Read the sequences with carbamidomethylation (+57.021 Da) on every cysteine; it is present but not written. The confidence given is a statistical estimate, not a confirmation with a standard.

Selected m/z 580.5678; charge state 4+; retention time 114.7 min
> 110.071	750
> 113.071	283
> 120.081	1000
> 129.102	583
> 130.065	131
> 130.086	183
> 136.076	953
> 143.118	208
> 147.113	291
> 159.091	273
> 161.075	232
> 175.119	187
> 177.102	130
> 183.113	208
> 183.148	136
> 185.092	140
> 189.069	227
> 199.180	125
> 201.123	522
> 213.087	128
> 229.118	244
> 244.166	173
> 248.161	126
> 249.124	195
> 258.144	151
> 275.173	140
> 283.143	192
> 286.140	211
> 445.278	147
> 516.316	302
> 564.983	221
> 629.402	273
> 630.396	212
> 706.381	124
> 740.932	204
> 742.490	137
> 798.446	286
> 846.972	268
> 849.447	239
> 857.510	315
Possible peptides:
  EVDIGIPDATGRLEILQ[+0.9840]IHTK	75%
  another sequence or form	25%
Annotation: y1 at 147.113, y2 at 248.161, y13 2+ at 740.932, y14 2+ at 798.446, y15 3+ at 564.983, b2 at 229.118, b16 2+ at 846.972, y1-H2O at 129.102, y1-NH3 at 130.086, b7-H2O at 706.381, a2 at 201.123, internal DIG at 286.140, immonium H at 110.071

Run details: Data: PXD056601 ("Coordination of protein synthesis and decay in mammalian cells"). Organism of origin: Mus musculus. Cleavage enzyme: trypsin. Measured on Orbitrap Exploris 480 (HCD).